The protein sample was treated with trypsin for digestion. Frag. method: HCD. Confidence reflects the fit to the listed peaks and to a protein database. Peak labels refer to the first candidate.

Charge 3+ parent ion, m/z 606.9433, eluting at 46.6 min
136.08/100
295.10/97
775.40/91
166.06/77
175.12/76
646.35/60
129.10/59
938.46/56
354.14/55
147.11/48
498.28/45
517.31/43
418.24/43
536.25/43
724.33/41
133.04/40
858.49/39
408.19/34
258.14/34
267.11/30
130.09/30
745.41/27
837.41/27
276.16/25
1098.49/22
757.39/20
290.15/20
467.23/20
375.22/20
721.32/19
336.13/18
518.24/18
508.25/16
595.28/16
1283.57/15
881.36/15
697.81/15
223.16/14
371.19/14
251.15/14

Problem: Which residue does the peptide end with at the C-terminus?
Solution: Arginine, R.

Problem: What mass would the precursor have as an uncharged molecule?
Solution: 1817.808 Da. Working: subtract the proton mass 1.00728 from the m/z, then multiply by 3.

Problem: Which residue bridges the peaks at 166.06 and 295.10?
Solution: Observed difference: 129.04. Matching residue: glutamate (E). Residue mass: 129.04.

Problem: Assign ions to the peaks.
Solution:
m/z 133.04: imm C(cam)
m/z 136.08: imm Y
m/z 166.06: b1
m/z 175.12: y1
m/z 267.11: a2
m/z 290.15: y2
m/z 295.10: b2
m/z 371.19: int. ELQ
m/z 408.19: b3
m/z 418.24: y3
m/z 508.25: a4
m/z 517.31: y4
m/z 518.24: b4-H2O
m/z 536.25: b4
m/z 646.35: y5
m/z 697.81: y11-NH3²⁺
m/z 721.32: b6
m/z 757.39: y6-H2O
m/z 775.40: y6
m/z 881.36: b7
m/z 938.46: y7
m/z 1098.49: y8
m/z 1283.57: y10

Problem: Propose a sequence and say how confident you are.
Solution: [+27.9949]-HELQANC[+57.0215]YEEVKDR (90%)